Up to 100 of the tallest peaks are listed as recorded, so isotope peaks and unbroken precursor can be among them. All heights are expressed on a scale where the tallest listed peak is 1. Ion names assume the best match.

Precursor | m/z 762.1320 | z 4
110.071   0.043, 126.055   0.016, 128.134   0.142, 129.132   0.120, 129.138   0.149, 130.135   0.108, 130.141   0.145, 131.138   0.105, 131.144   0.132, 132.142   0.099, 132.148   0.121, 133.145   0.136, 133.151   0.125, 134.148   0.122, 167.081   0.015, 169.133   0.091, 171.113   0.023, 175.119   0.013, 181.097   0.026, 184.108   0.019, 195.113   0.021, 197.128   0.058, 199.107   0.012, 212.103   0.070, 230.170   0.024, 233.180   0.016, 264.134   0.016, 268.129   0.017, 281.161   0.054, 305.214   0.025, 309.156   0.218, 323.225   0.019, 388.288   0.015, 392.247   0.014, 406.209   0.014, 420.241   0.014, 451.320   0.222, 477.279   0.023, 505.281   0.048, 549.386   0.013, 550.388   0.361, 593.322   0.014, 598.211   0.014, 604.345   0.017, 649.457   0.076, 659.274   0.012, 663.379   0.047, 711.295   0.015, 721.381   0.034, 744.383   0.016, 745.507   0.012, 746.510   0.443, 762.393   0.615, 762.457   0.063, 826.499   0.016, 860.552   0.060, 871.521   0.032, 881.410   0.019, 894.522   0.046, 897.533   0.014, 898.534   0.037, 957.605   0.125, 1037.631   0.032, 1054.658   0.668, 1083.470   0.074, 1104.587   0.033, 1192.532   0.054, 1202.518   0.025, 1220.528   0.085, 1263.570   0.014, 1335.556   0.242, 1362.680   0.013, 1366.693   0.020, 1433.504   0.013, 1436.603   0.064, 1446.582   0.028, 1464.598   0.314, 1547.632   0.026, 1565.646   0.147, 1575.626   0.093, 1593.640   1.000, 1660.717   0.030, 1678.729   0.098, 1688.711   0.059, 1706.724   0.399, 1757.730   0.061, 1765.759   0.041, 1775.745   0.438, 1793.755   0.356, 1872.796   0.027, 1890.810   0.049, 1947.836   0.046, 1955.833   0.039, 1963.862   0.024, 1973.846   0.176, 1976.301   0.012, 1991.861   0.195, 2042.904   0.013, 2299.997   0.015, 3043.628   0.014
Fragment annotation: y1 +K[TMTpro] 451.32, y2 +V 550.39, y3 +V 649.46, y4 +P 746.51, y5 +N 860.55, y6 +P 957.61, y7 +P 1054.66, b1 +[TMTpro]-S 392.25, b3 +NS 593.32, b4 +Q 721.38, b5 +C[Carbamidomethyl] 881.41, b7 +DS 1083.47, b8 +H 1220.53, b9 +D 1335.56, b10 +E 1464.60, b11 +E 1593.64, b12 +I 1706.72, b13 +S 1793.76, b14 +P 1890.81, b15 +T 1991.86, b18 +PPN 2300.00, y7-NH3 1037.63, b8-H2O 1202.52, b9-H2O^2 659.27, b10-H2O 1446.58, b11-H2O 1575.63, b12-H2O 1688.71, b13-H2O 1775.75, b14-H2O 1872.80, b15-H2O 1973.85, a8 1192.53, a10 1436.60, a11 1565.65, a12 1678.73, a13 1765.76, a15 1963.86, internal PV-CO 169.13, internal PT-CO 171.11, internal PT-H2O 181.10, internal PN-CO 184.11, internal PP 195.11, internal PV 197.13, internal PT 199.11, internal PN 212.10, internal PPN 309.16, internal PPNP 406.21, internal PPNPV 505.28, internal PPNPVV 604.35, immonium H 110.07, whole tag 305.21, tag reporter 128.13, tag reporter 129.13, tag reporter 129.14, tag reporter 130.14, tag reporter 130.14, tag reporter 131.14, tag reporter 131.14, tag reporter 132.14, tag reporter 132.15, tag reporter 133.15, tag reporter 133.15, tag reporter 134.15
Sequences that fit:
1. [TMTpro]-SNSQC[Carbamidomethyl]DSHDEEISPTPPNPVVK[TMTpro]: 99%
Calculated monoisotopic mass: 3044.5006 Da; Error: -0.6 ppm; Cleavages seen: 19 of 21; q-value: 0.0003; Neutral mass: 3044.499 Da; Order taken from the database: N2-S3, D6-S7

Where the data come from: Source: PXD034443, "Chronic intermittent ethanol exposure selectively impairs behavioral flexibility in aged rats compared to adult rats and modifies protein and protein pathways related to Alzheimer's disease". Species of origin: Rattus norvegicus. Recorded for this sample: material: hippocampus; time: aged (70 weeks old at start); tmt mix: ethanol gavage and water gavage rats; fraction: 15. The protein sample was treated with trypsin for digestion. Acquisition was done on Q Exactive HF.